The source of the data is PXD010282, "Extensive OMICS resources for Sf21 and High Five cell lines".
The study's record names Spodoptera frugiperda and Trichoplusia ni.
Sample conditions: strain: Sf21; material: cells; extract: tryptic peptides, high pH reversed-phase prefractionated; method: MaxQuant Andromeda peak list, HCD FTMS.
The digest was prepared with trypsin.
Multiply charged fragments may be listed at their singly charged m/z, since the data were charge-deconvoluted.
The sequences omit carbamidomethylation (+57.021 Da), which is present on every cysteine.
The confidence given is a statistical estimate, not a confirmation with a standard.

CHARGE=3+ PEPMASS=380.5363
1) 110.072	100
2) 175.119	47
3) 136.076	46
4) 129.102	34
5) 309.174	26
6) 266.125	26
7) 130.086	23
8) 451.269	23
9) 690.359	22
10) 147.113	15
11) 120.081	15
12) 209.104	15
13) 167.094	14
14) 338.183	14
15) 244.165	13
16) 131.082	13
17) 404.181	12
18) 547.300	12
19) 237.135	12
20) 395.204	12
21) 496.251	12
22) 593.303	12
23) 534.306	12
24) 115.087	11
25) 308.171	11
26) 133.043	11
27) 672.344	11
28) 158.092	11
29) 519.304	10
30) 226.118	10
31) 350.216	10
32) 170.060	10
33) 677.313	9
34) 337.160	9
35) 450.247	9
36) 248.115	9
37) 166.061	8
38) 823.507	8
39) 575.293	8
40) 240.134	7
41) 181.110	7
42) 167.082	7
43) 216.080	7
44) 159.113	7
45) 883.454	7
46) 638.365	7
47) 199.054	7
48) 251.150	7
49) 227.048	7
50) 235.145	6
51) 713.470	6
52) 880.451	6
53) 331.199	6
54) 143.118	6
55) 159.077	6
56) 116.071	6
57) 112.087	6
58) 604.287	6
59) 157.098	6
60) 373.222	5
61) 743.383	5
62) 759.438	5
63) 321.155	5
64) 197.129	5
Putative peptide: LGAHAPPTGYR
ID confidence: very strong, 99%
Chemical formula: C51H78N16O14
Theoretical neutral mass: 1138.5883 Da
Precursor error: -1.1 ppm
Share of listed intensity explained: 51%
Backbone bonds with an ion: 6 of 10
Cleavage: one end was not made by the enzyme
Order not fixed by the main ion series: L1-A5
Assignments:
110.072 Imm-H
112.087 Imm-R-NH3
131.082 internal TG-CO
136.076 Imm-Y
143.118 a2
158.092 y1-NH3
159.077 internal TG
175.119 y1
181.110 internal AH-CO
209.104 internal AH
266.125 internal GAH
321.155 y2-NH3
337.160 internal GAHA
338.183 y2
395.204 y3
450.247 b5
496.251 y4
519.304 a6
547.300 b6
575.293 y5-H2O
593.303 y5
672.344 y6-H2O
690.359 y6
743.383 y7-H2O
880.451 y8-H2O